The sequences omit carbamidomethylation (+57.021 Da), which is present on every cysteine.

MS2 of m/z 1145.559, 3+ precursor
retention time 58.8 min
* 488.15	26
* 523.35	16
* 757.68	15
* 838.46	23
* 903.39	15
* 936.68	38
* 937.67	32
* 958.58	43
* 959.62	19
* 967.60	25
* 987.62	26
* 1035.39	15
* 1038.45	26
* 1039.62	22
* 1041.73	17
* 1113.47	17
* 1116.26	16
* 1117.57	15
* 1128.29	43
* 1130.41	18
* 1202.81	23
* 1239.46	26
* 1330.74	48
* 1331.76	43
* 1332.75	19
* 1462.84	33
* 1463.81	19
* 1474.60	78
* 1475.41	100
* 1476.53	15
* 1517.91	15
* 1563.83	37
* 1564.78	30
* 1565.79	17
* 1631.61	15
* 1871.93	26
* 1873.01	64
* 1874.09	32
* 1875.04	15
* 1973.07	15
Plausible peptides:
- RSEN[+0.9840]GVISNPFFLTPEESVYEAEALMGKYR, probability 0.70
- RSENGVISN[+0.9840]PFFLTPEESVYEAEALMGKYR, probability 0.10
- none of these, probability 0.20
Same sequence; the site is what is uncertain.
Fragment annotation under the best match:
* 488.15	26 b(4)
* 523.35	16 y(4)
* 757.68	15 b(7)
* 838.46	23 y(7)
* 903.39	15 unassigned
* 936.68	38 y(16)^2+
* 937.67	32 unassigned
* 958.58	43 b(9)
* 959.62	19 b(9) 13C
* 967.60	25 y(8)
* 987.62	26 unassigned
* 1035.39	15 unassigned
* 1038.45	26 y(9) or b(10)-NH3
* 1039.62	22 unassigned
* 1041.73	17 unassigned
* 1113.47	17 unassigned
* 1116.26	16 unassigned
* 1117.57	15 unassigned
* 1128.29	43 unassigned
* 1130.41	18 unassigned
* 1202.81	23 b(11)
* 1239.46	26 y(21)^2+
* 1330.74	48 y(11)
* 1331.76	43 y(11) 13C
* 1332.75	19 unassigned
* 1462.84	33 b(13)
* 1463.81	19 b(13) 13C
* 1474.60	78 y(26)^2+
* 1475.41	100 unassigned
* 1476.53	15 unassigned
* 1517.91	15 unassigned
* 1563.83	37 b(14)
* 1564.78	30 b(14) 13C
* 1565.79	17 unassigned
* 1631.61	15 unassigned
* 1871.93	26 y(16)
* 1873.01	64 unassigned
* 1874.09	32 unassigned
* 1875.04	15 unassigned
* 1973.07	15 y(17)

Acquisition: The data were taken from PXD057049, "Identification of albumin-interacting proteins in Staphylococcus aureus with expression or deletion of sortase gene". The sample material stems from Staphylococcus aureus. Conditions of this sample: genotype: wild type; treatment: albumin bait; extract: albumin pull-down. Digestion: trypsin. Spectra were recorded on LTQ Orbitrap Elite using CID fragmentation. Expect fragment mass errors of up to 0.5 m/z.